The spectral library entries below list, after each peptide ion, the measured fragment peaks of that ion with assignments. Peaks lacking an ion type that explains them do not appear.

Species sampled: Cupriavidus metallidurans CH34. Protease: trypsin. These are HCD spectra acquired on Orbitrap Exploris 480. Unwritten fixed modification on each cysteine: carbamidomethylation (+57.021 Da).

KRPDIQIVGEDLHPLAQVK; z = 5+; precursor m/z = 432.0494
159.077 13 int(GE-CO)
185.127 9 int(LA)
187.071 13 int(GE)
213.086 12 int(PD)
240.632 16 b4-NH3++
246.182 14 y2
251.151 10 int(LH)
302.099 34 int(GED)
305.689 11 b5++
357.214 10 y3-NH3
360.711 15 b6-H2O++
361.204 66 b6-NH3++
369.716 71 b6++
396.739 20 y7++
410.240 19 int(PLAQ)
417.746 16 b7-NH3++
426.258 33 b7++
445.274 12 y4
497.282 21 b4
509.309 17 int(PLAQV)
510.794 15 y9++
558.351 10 y5
603.829 49 y11++
610.359 12 b5
655.412 100 y6
721.400 15 b6-NH3
738.427 55 b6
792.476 11 y7
851.495 10 b7
Match confidence: 99%

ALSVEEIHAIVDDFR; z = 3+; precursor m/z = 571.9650
157.133 100 a2
159.113 30 int(SV-CO)
173.129 7 int(LS-CO)
175.119 10 y1
185.129 25 b2
187.107 20 int(SV)
201.123 9 int(LS)
209.104 11 int(HA)
223.156 5 int(IH-CO)
229.119 4 int(VE)
241.083 4 int(EE-H2O)
251.151 6 int(IH)
254.151 8 b3-H2O
259.092 14 int(EE)
304.176 3 y2-H2O
305.164 4 y2-NH3
316.149 11 int(SVE)
322.187 82 y2
358.162 5 int(VEE)
437.215 11 y3
445.195 13 int(SVEE)
486.750 17 y8++
543.299 5 y9++
552.244 6 y4
651.308 22 y5
672.334 5 y11++
764.394 22 y6
835.429 43 y7
955.478 4 y8-NH3
972.488 41 y8
1085.577 4 y9
1214.599 4 y10
1343.653 7 y11
Match confidence: 99%